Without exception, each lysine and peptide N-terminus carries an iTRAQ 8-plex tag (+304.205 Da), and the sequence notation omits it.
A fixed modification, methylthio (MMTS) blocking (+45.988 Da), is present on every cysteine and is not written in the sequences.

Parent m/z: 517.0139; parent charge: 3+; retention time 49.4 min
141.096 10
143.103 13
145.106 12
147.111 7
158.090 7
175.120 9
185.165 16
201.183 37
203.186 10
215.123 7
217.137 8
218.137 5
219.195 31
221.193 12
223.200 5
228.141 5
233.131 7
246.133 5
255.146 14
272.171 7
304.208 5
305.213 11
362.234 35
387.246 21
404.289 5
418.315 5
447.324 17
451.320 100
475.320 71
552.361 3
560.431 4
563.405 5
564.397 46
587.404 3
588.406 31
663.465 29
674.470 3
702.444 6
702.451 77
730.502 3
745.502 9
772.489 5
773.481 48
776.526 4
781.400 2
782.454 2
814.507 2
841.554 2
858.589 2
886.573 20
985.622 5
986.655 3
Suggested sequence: GLLNAIVIK
P(correct): 0.99
Modifications: only the fixed ones | Molecular formula: C58[13C]14H129N17[15N]2O17 | Precursor mass error: -1.6 ppm | Intensity explained: 52% | Backbone bonds with an ion: 8 of 8 | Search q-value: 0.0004 | Taxon: Homo sapiens | Measured neutral mass: 1548.020 Da | Stretches of unproven order: none
Peak assignments: 305.21: cleaved tag, 362.23: b1, 447.32: a2, 451.32: y1, 475.32: b2, 564.40: y2, 588.41: b3, 663.47: y3, 702.44: b4, 773.48: b5, 886.57: b6, 985.62: b7

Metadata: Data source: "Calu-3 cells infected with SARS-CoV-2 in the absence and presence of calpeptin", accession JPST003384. Derived from Homo sapiens. Experimental condition: strain: Calu-3; material: cells. Digestion protease: trypsin. The experiment used TripleTOF 5600 as its mass spectrometer.